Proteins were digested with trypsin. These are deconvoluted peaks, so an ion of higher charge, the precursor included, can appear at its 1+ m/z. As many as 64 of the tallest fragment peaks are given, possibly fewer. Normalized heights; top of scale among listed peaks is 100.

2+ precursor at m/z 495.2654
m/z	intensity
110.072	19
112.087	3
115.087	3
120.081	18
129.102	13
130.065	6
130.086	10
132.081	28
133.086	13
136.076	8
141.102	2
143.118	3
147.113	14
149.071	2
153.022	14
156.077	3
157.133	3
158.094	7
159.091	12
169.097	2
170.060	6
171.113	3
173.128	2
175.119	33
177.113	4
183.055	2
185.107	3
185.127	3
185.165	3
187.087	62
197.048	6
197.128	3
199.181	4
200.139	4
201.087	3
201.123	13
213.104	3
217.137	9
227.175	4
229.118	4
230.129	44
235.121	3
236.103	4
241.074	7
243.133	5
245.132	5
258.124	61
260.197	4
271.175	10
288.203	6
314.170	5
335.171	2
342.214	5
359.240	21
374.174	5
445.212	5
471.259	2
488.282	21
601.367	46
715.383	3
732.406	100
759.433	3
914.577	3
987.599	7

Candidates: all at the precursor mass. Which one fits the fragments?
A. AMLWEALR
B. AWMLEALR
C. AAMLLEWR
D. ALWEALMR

(B)
How many b and y ions does each candidate match? 4 for A, 7 for B, 1 for C and 2 for D.

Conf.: near certain, 99%
Identified fragments: y6 at 732.406 | b2 at 258.124 | y5 at 601.367 | a2 at 230.129 | y1 at 175.119 | y3 at 359.240 | y4 at 488.282 | imm W at 159.091 | y2-NH3 at 271.175 | internal-ML-CO at 217.137 | y1-NH3 at 158.094 | y2 at 288.203 | internal-LEA at 314.170 | internal-MLE at 374.174 | y3-NH3 at 342.214 | internal-MLEA at 445.212 | internal-LE at 243.133 | internal-ML at 245.132 | internal-AL-CO at 157.133 | internal-AL at 185.127 | internal-EA at 201.087 | imm R-NH3 at 112.087 | y6-NH3 at 715.383 | y4-NH3 at 471.259